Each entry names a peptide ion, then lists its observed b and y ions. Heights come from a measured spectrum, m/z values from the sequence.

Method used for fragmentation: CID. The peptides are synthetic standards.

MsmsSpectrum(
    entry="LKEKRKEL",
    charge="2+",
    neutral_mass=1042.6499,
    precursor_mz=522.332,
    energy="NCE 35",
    peaks={242.1863: (9, "b2"), 337.2214: (2, "y5^2"), 371.2289: (7, "b3"), 389.2395: (3, "y3"), 392.2636: (16, "b6^2"), 401.7427: (7, "y6^2"), 456.7849: (38, "b7^2"), 465.7902: (100, "y7^2"), 499.3239: (6, "b4"), 545.3406: (4, "y4"), 655.4250: (3, "b5"), 673.4355: (18, "y5"), 783.5200: (5, "b6"), 802.4781: (50, "y6"), 930.5731: (2, "y7")}
)

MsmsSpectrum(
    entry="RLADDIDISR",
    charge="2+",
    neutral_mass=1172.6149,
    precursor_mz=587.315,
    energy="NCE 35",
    peaks={175.1190: (6, "y1"), 262.1510: (2, "y2"), 270.1924: (2, "b2"), 341.2296: (7, "b3"), 342.6874: (3, "b6^2"), 375.2350: (79, "y3"), 417.2036: (4, "y7^2"), 452.7222: (3, "y8^2"), 456.2565: (54, "b4"), 456.7429: (10, "b8^2"), 490.2620: (4, "y4"), 500.2589: (4, "b9^2"), 509.2642: (3, "y9^2"), 571.2834: (53, "b5"), 603.3461: (50, "y5"), 684.3675: (4, "b6"), 718.3730: (51, "y6"), 799.3945: (100, "b7"), 833.4000: (4, "y7"), 904.4371: (6, "y8"), 912.4785: (9, "b8"), 999.5106: (11, "b9"), 1017.5211: (11, "y9")}
)

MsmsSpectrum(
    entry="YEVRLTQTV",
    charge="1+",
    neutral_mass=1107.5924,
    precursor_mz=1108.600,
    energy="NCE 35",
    peaks={548.2827: (5, "b4"), 661.3668: (1, "b5"), 717.4254: (9, "y6"), 762.4145: (2, "b6"), 816.4938: (100, "y7"), 890.4730: (2, "b7"), 991.5208: (4, "b8")}
)

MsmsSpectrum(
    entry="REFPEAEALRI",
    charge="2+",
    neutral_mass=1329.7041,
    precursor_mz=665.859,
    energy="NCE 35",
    peaks={286.1510: (8, "b2"), 288.2030: (2, "y2"), 365.6796: (2, "b6^2"), 401.2871: (2, "y3"), 430.2009: (3, "b7^2"), 433.2194: (12, "b3"), 449.7533: (2, "y8^2"), 465.7194: (4, "b8^2"), 472.3242: (48, "y4"), 522.2615: (2, "b9^2"), 523.2875: (2, "y9^2"), 530.2722: (3, "b4"), 587.8088: (3, "y10^2"), 600.3120: (39, "b10^2"), 601.3668: (100, "y5"), 659.3148: (28, "b5"), 672.4039: (21, "y6"), 730.3519: (12, "b6"), 801.4465: (2, "y7"), 859.3945: (54, "b7"), 898.4993: (22, "y8"), 930.4316: (20, "b8"), 1043.5156: (21, "b9"), 1045.5676: (18, "y9"), 1174.6102: (15, "y10")}
)